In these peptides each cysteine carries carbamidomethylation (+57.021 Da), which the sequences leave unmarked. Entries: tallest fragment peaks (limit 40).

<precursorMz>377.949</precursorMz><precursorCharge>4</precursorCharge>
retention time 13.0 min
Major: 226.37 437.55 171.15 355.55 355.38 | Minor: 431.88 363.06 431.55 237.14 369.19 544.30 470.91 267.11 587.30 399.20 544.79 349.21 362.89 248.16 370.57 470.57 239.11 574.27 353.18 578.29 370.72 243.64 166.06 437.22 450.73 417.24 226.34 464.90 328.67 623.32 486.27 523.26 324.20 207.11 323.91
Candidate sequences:
1. VVHEGLHNHHTTK: secure
Matched intensity: 36% | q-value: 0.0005 | Neutral mass: 1507.767 Da
Explained peaks:
a2: 171.15
y4(2+): 243.64
y2: 248.16
y3: 349.21
y12(4+): 353.18
y6(2+): 369.19
internal HEGL: 437.22
y11(3+): 437.55
y12(3+): 470.57
y12(3+) isotope: 470.91
y4: 486.27
y10-H2O(2+): 578.29
y10(2+): 587.30
y5: 623.32

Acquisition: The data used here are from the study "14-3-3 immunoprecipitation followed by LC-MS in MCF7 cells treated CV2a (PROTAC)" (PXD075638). Species: Homo sapiens. Pan-14-3-3 antibody immunoprecipitation from 1 mg lysate on protein A/G magnetic beads, on-bead trypsin digestion, C18 desalting; nanoLC C18 50 cm, 68 min gradient, Orbitrap Exploris 480, DDA HCD positive mode. The sample: strain: MCF7; material: cells; extract: pan-14-3-3 immunoprecipitation. The protease here was trypsin. Run on Orbitrap Exploris 480, fragmented with HCD.